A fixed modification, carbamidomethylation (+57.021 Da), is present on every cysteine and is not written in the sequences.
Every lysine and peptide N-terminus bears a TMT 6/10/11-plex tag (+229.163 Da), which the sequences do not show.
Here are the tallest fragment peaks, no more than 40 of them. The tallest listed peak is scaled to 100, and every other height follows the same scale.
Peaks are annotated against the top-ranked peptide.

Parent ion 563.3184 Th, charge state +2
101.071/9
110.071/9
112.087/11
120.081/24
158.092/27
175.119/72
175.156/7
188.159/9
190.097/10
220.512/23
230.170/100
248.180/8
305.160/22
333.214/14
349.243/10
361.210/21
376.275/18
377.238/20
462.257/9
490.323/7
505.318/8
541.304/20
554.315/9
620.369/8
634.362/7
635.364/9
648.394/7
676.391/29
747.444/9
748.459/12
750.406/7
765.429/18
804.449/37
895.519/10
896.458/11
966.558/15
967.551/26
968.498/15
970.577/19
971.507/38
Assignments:
- y1 +R, 175.12
- y6, 765.43
- b1 +M, 361.21
- b2 +T, 462.26
- b4 +TI, 676.39
- b5 +Q, 804.45
- y1-NH3, 158.09
- y2-NH3, 305.16
- a1, 333.21
- a4, 648.39
- precursor-H2O++, 554.32
- imm(Q), 101.07
- imm(R-NH3), 112.09
- imm(F), 120.08
- tag ion, 230.17
Best match: MTTIQFR (confidence 98%)
Mods: only the fixed ones
Formula: C47[13C]4H85N12[15N]O13S
Theoretical neutral mass: 1124.6215 Da
Precursor mass error: +0.7 ppm
Backbone bonds with an ion: 5 of 6

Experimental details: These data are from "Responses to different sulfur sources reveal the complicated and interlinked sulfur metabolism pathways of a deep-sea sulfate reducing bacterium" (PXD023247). Organism(s): Oceanidesulfovibrio marinus. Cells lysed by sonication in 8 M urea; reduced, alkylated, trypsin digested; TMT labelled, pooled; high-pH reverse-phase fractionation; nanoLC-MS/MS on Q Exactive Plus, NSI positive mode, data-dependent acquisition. Recorded for this sample: run type: fraction series; strain: CS1; material: cells. The proteins had been digested by trypsin. Instrument used: Q Exactive Plus. Fragmentation used: HCD.